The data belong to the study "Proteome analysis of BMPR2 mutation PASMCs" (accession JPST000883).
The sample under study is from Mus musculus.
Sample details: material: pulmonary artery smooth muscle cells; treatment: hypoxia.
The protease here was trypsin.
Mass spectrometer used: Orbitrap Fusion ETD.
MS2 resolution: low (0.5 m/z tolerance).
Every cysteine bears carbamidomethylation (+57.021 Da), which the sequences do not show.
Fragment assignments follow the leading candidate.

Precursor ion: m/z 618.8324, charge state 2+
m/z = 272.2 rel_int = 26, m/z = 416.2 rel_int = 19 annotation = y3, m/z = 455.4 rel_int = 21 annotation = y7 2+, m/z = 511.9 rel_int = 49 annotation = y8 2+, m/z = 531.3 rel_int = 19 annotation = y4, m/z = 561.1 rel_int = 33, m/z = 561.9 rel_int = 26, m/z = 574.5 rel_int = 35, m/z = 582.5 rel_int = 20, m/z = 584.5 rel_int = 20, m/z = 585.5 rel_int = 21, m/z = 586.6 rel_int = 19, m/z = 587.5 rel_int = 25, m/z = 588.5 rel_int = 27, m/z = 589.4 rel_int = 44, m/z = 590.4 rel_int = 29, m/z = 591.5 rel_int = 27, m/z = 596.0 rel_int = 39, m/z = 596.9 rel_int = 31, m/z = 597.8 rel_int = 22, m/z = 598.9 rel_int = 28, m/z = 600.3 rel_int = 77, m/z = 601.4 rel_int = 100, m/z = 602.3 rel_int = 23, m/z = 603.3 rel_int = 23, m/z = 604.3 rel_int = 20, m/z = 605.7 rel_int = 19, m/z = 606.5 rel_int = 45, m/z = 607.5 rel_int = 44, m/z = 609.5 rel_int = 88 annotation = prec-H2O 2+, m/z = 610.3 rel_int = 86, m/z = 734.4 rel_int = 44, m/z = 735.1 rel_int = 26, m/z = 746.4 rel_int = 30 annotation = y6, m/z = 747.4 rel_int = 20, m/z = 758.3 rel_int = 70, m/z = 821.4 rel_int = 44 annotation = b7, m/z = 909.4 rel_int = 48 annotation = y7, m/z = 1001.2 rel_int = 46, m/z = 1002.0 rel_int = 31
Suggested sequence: DVIYSKDLQR
Reliability: 99%
Other candidates: none found
Mass error: -0.6 ppm | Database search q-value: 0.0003 | Protein: Vitamin K-dependent protein S (Pros1, Q08761) | Residues: 592-601 | Protein's organism: Mus musculus | Measured neutral mass: 1235.650 Da | Residues whose order the peaks leave open: D1-V2, S5-K6, L8-R10